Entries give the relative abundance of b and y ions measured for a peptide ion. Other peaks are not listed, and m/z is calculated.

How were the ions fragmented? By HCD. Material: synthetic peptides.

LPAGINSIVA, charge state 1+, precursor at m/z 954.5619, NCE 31
211.144 190 b2
339.203 999 b4
452.287 659 b5
566.330 230 b6
653.362 330 b7
766.446 350 b8
841.478 280 y9
865.514 240 b9

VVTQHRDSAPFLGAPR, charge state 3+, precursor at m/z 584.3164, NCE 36
175.119 100 y1
199.144 180 b2
272.172 70 y2
300.192 10 b3
343.209 30 y3
379.221 50 y7 2+
400.230 470 y4
418.722 40 b7 2+
462.238 60 b8 2+
497.757 60 b9 2+
513.314 420 y5
546.283 50 b10 2+
593.820 70 y11 2+
660.383 280 y6
662.349 210 y12 2+
726.379 110 y13 2+
757.436 350 y7
776.903 999 y14 2+
826.437 210 y15 2+
915.505 80 y9
923.469 50 b8
994.506 130 b9
1030.532 90 y10

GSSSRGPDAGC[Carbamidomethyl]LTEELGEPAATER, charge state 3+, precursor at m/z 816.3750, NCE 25
175.119 30 y1
304.162 20 y2
322.672 130 y6 2+
387.193 20 y7 2+
405.209 60 y3
472.246 20 y9 2+
475.226 40 b5
476.246 50 y4
516.712 50 b11 2+
532.247 20 b6
547.283 30 y5
573.254 50 b12 2+
623.778 100 b13 2+
644.336 759 y6
688.299 90 b14 2+
744.327 160 b8
752.820 300 b15 2+
773.379 200 y7
788.370 20 y14 2+
809.362 140 b16 2+
815.364 90 b9
830.400 999 y8
837.873 60 b17 2+
872.386 40 b10
902.394 90 b18 2+
943.484 230 y9
1032.416 70 b11
1072.527 150 y10
1145.500 100 b12
1201.570 90 y11
1246.548 40 b13
1302.617 60 y12
1375.591 30 b14
1504.633 40 b15
1803.781 20 b18

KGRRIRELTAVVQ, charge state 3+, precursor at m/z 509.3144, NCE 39
147.076 899 y1
246.145 210 y2
342.225 30 b3
384.259 160 b6 2+
448.780 10 b7 2+
498.326 10 b4
505.323 10 b8 2+
555.846 100 b9 2+
591.365 999 b10 2+
640.899 869 b11 2+
690.433 150 b12 2+

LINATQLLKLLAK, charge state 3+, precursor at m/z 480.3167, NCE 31
147.113 120 y1
218.150 150 y2
227.175 220 b2
331.234 60 y3
341.218 30 b3
444.318 70 y4
463.823 40 y8 2+
514.347 250 y9 2+
549.866 220 y10 2+
554.858 60 b10 2+
572.413 90 y5
606.887 999 y11 2+
641.362 30 b6
663.429 200 y12 2+
685.497 110 y6
798.581 100 y7
926.640 80 y8
995.625 30 b9
1027.687 80 y9
1098.724 20 y10

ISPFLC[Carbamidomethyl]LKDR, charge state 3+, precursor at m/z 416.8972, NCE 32
175.119 470 y1
201.123 350 b2
290.146 150 y2
346.181 290 y5 2+
402.723 450 y6 2+
418.241 250 y3
445.245 30 b4
476.258 689 y7 2+
524.784 549 y8 2+
531.325 390 y4
568.300 140 y9 2+
691.356 999 y5
804.440 819 y6
951.508 470 y7
1048.561 10 y8

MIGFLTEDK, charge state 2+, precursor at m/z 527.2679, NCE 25
245.132 340 b2
262.140 30 y2
302.153 50 b3
391.182 10 y3
449.222 20 b4
461.748 40 y8 2+
492.230 60 y4
605.314 90 y5
752.383 50 y6
809.404 999 y7
922.488 120 y8

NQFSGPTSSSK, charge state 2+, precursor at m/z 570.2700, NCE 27
147.113 20 y1
234.145 30 y2
243.109 669 b2
303.658 10 y6 2+
321.177 40 y3
375.685 10 y8 2+
390.177 200 b3
408.209 70 y4
449.219 20 y9 2+
477.209 40 b4
513.249 30 y10 2+
606.309 160 y6
663.331 330 y7
732.331 20 b7
750.363 659 y8
897.431 999 y9

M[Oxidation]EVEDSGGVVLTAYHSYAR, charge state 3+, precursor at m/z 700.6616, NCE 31
175.119 160 y1
246.156 60 y2
277.085 769 b2
317.159 110 y5 2+
376.154 729 b3
398.690 40 y6 2+
409.219 80 y3
434.209 40 y7 2+
484.733 160 y8 2+
496.251 340 y4
541.275 200 y9 2+
590.809 210 y10 2+
620.223 40 b5
633.310 400 y5
640.343 60 y11 2+
668.854 100 y12 2+
697.365 180 y13 2+
740.881 250 y14 2+
796.374 509 y6
798.394 230 y15 2+
821.298 100 b8
862.916 370 y16 2+
867.411 579 y7
912.450 290 y17 2+
920.367 130 b9
968.458 999 y8
976.971 60 y18 2+
1081.542 849 y9
1180.611 589 y10
1279.679 70 y11
1480.754 40 y14